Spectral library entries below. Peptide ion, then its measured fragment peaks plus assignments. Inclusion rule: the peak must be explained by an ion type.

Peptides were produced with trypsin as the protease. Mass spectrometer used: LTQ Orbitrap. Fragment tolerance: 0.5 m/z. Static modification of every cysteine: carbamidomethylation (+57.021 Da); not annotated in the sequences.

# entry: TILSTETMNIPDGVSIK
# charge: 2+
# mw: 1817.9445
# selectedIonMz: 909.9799
347.30 [15] (y3)
715.56 [100] (y7)
802.82 [15] (y15^2)
828.47 [13] (y8)
829.28 [7] (y8 isotope)
859.64 [9] (y16^2 or b8-18)
877.55 [5] (b8)
942.53 [14] (y9)
991.57 [14] (b9)
1073.65 [9] (y10)
1087.53 [16] (b10-17)
1104.68 [85] (b10)
1105.80 [5] (b10 isotope)
1156.52 [5] (y11-18)
1174.84 [6] (y11)
1303.74 [8] (y12)
1316.51 [5] (b12)
1454.90 [14] (b14-18)
1472.71 [71] (b14)
1559.87 [6] (b15)
1672.72 [15] (b16)
Chance of being right: 0.99

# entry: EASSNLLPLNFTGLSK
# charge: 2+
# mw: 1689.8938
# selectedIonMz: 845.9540
584.32 [20] (b6-18)
602.33 [5] (b6)
652.36 [4] (y6)
697.35 [25] (b7-18)
715.47 [23] (b7)
716.42 [4] (b7 isotope)
766.51 [4] (y7)
837.26 [30] (precursor-18^2)
976.61 [100] (y9)
977.71 [26] (y9 isotope)
1089.67 [21] (y10)
1090.73 [7] (y10 isotope)
1202.90 [3] (y11)
1203.87 [1] (y11 isotope)
Chance of being right: 0.99